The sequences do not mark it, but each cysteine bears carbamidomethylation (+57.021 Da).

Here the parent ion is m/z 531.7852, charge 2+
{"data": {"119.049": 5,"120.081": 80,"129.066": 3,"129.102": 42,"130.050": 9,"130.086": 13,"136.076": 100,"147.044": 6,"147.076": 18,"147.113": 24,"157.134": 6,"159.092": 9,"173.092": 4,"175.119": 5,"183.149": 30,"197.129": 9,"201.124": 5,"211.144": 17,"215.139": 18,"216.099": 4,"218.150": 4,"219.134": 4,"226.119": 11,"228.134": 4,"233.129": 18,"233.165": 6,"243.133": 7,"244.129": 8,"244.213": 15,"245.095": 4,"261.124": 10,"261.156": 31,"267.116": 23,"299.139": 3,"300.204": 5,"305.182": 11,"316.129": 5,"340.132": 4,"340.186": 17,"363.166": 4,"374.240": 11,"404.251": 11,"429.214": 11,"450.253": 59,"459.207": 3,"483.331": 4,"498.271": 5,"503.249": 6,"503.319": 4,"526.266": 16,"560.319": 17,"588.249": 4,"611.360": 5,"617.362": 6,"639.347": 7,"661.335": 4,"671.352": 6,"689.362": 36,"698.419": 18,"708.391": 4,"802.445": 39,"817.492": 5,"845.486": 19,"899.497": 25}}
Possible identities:
1. YPLEWINK (0.99)
PTMs: none; Chemical formula: C52H75N11O13; Calculated monoisotopic mass: 1061.5546 Da; Matched intensity: 63%; Backbone bonds with an ion: 7 of 7; Protein's organism: Entamoeba histolytica
Ion assignments:
129.102	y1-18
130.086	y1-17
136.076	Imm-Y
147.113	y1
159.092	Imm-W
183.149	int(PL-28)
211.144	int(PL)
215.139	int(LE-28)
228.134	int(IN)
233.129	a2
243.133	int(LE)
244.129	y2-17
261.124	b2
261.156	y2
316.129	int(EW)
340.186	int(PLE)
374.240	y3
429.214	int(LEW)
450.253	y7^2+
503.249	b4
526.266	int(PLEW)
560.319	y4
639.347	int(PLEWI)
671.352	y5-18
689.362	y5
802.445	y6
899.497	y7

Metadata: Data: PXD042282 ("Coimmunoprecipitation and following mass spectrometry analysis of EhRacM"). The sample was obtained from Entamoeba histolytica HM-1:IMSS. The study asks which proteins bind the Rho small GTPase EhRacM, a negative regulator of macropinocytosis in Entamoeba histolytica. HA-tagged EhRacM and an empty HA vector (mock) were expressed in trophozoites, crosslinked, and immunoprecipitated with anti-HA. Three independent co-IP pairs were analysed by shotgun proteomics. The sample: strain: HM-1:IMSS; material: trophozoites; genotype: HA-EhRacM overexpression; treatment: DSP crosslinking; medium: BIS medium; extract: anti-HA co-immunoprecipitation eluate. Peptides were produced with trypsin as the protease. The measurements were made on Orbitrap Fusion Lumos.